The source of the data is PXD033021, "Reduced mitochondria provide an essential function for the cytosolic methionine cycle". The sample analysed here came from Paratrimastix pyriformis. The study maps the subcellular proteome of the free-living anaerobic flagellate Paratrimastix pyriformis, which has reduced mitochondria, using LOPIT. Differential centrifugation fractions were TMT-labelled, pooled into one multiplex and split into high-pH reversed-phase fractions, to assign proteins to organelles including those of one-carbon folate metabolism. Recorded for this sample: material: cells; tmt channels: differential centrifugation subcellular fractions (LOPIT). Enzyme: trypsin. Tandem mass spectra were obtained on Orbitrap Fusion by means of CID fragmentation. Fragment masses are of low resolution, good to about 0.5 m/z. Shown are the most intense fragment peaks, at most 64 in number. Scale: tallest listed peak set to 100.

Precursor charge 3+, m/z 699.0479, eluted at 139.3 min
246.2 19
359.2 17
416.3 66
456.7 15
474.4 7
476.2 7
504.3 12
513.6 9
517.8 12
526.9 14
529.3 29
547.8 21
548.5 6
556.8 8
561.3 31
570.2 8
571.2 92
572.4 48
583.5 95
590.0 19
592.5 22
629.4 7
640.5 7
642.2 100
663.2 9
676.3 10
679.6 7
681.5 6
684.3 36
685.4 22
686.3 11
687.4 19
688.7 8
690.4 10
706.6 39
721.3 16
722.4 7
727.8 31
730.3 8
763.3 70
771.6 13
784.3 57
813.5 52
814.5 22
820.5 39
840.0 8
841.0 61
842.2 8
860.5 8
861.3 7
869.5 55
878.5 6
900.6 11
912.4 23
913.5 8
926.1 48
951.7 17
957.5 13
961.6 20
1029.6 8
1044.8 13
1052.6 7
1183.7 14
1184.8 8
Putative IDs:
1) (tmt)-ILYGDSFSAVEIPEAVR	99%
Modifications: a TMT 6/10/11-plex tag on the N-terminus; Molecular formula: C93[13C]4H152N21[15N]O29; Error: +0.9 ppm; Bonds covered: 9 of 16; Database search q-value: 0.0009; Precursor neutral mass: 2094.122 Da
Annotation:
246.2 19 ?
359.2 17 ?
416.3 66 ?
456.7 15 y8++
474.4 7 y4
476.2 7 ?
504.3 12 ?
513.6 9 ?
517.8 12 ?
526.9 14 y10-H2O++
529.3 29 ?
547.8 21 b8-H2O++
548.5 6 ?
556.8 8 b8++
561.3 31 ?
570.2 8 ?
571.2 92 y5
572.4 48 ?
583.5 95 b9-H2O++
590.0 19 ?
592.5 22 b9++
629.4 7 ?
640.5 7 ?
642.2 100 b10++
663.2 9 ?
676.3 10 b4
679.6 7 ?
681.5 6 ?
684.3 36 y6
685.4 22 ?
686.3 11 ?
687.4 19 ?
688.7 8 ?
690.4 10 ?
706.6 39 b11++
721.3 16 ?
722.4 7 ?
727.8 31 ?
730.3 8 ?
763.3 70 b12++
771.6 13 ?
784.3 57 ?
813.5 52 y7
814.5 22 y7 iso1
820.5 39 y15++
840.0 8 ?
841.0 61 ?
842.2 8 ?
860.5 8 b6-H2O
861.3 7 ?
869.5 55 ?
878.5 6 b6
900.6 11 ?
912.4 23 y8
913.5 8 y8 iso1
926.1 48 ?
951.7 17 ?
957.5 13 ?
961.6 20 ?
1029.6 8 ?
1044.8 13 ?
1052.6 7 y10-H2O
1183.7 14 b9
1184.8 8 b9 iso1